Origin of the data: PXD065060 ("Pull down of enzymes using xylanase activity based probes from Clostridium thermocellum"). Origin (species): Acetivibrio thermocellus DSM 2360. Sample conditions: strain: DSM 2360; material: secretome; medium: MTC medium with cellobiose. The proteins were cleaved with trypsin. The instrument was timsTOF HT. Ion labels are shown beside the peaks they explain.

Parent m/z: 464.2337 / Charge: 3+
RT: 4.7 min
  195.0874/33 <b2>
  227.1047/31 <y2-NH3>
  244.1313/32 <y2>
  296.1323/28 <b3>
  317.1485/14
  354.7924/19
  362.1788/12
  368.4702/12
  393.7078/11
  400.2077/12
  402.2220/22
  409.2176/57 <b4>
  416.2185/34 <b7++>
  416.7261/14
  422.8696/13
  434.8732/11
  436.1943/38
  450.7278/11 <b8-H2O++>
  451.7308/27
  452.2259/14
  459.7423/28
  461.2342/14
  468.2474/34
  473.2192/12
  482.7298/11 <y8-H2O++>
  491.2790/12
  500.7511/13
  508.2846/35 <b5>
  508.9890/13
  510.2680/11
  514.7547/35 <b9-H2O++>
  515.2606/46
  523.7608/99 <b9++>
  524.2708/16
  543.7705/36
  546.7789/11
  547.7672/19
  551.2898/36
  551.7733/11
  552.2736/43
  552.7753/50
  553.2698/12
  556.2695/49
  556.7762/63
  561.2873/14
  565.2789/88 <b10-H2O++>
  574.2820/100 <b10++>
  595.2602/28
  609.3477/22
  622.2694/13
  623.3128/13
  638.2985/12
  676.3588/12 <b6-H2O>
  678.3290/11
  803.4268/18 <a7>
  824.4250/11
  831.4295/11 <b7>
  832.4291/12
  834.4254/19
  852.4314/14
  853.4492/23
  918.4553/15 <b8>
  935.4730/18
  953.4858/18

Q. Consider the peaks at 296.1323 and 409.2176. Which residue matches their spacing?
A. The gap equals 113.0853 and corresponds to leucine or isoleucine (L/I), which has a residue mass of 113.0841.

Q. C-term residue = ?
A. Q, that is, glutamine.

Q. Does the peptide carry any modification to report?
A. No, none to report.

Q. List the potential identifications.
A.
- GHTLVWHSQTPQ - confident

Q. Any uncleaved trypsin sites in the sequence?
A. Missed sites: 0.

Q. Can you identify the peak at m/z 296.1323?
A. The peak at m/z 296.1323 comes from b3, that is, the first 3 residues (GHT), charge 1+.

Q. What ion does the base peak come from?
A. m/z: 574.2820 | Ion: b10++ | Description: the first 10 residues (GHTLVWHSQT), charge 2+